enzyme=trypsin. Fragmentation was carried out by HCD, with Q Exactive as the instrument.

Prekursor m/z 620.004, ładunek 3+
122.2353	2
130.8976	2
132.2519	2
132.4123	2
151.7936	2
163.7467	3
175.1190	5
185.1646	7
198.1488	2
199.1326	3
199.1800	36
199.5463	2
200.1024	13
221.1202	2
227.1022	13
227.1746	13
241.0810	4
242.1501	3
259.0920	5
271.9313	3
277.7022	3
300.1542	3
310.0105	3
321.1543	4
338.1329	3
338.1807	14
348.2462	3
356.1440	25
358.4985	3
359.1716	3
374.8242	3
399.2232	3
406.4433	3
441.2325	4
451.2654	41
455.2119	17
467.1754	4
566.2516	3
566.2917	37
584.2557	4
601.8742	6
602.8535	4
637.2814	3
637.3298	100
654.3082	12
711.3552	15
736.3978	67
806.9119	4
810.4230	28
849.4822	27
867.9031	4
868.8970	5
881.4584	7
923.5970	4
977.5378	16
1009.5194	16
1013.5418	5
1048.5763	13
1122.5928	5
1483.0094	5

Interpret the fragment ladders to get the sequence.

The precursor sits at m/z 620.004 with charge 3+, so the neutral mass is 1856.990 Da.

y ladder, read from the C-terminal end, beginning with water plus a proton (19.018):
y1 175.1190: +156.1012 = R
y2 338.1807: +163.0617 = Y
y3 451.2654: +113.0847 = L/I
y4 566.2917: +115.0263 = D
y5 637.3298: +71.0381 = A
y6 736.3978: +99.0680 = V
y7 849.4822: +113.0844 = L/I
y8 977.5378: +128.0556 = Q
y9 1048.5763: +71.0385 = A
What is left from the last y ion to MH+: 809.42 = a gap of unknown composition

b-ion series, N-terminus onward, starting at 1.007 (a proton):
b2 227.1746: +226.1673 = a mass that would fit L/I + L/I
b? 711.3552: +484.1806 = a gap of unknown composition
b? 810.4230: +99.0678 = V
b? 881.4584: +71.0354 = A
b? 1009.5194: +128.0610 = Q
b? 1122.5928: +113.0734 = L/I

From these steps alone: [226.1673 Da][484.1806 Da]VAQLVADLYR. Mass does not tell L from I, so L stands for either.

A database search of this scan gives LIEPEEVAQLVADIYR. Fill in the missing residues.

LI accounts for the 226.1673 gap (calc. 226.168).
EPEE accounts for the 484.1806 gap (calc. 484.181).
Peptide mass: 1856.988 Da (calculated).

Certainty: almost certain
Ions assigned: y1 = 175.1190; a2 = 199.1800; internal AQ = 200.1024; internal EP = 227.1022; b2 = 227.1746; internal EE-H2O = 241.0810; internal QL = 242.1501; internal EE = 259.0920; internal EVA = 300.1542; y2-NH3 = 321.1543; internal EPE-H2O = 338.1329; y2 = 338.1807; internal EPE = 356.1440; internal LVAD = 399.2232; y3 = 451.2654; internal PEEV = 455.2119; y4 = 566.2917; y5 = 637.3298; internal PEEVAQ = 654.3082; b6 = 711.3552; y6 = 736.3978; b7 = 810.4230; y7 = 849.4822; b8 = 881.4584; y8 = 977.5378; b9 = 1009.5194; y9 = 1048.5763; b10 = 1122.5928